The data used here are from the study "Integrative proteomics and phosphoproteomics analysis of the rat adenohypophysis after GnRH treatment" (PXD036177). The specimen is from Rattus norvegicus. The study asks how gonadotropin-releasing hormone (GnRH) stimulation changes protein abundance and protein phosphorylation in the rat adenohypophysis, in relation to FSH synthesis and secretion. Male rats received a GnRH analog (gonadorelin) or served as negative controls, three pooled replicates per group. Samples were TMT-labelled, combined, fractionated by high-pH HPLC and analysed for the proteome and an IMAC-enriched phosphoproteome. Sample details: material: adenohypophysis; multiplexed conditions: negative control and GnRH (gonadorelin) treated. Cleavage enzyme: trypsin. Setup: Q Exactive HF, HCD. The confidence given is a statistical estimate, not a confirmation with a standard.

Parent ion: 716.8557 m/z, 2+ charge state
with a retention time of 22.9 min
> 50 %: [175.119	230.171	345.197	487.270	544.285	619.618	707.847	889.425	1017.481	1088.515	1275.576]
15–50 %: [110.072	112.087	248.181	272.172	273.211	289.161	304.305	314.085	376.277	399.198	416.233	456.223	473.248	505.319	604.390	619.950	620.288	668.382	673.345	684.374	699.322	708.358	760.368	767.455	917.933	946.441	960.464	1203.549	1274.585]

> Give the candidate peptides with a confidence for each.
1) [+229.1629]-DAAWSEAGPGSR [99%]

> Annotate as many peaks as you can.
imm. R-NH3: 112.087
y1: 175.119
intact tag: 230.171
b1: 345.197
y4-NH3: 399.198
b2: 416.233
y5-NH3: 456.223
y5: 473.248
b3: 487.270
y6: 544.285
b4: 673.345
parent-H2O 2+: 707.847
b5: 760.368
b6: 889.425
y9: 946.441
b7: 960.464
b8: 1017.481
y11: 1088.515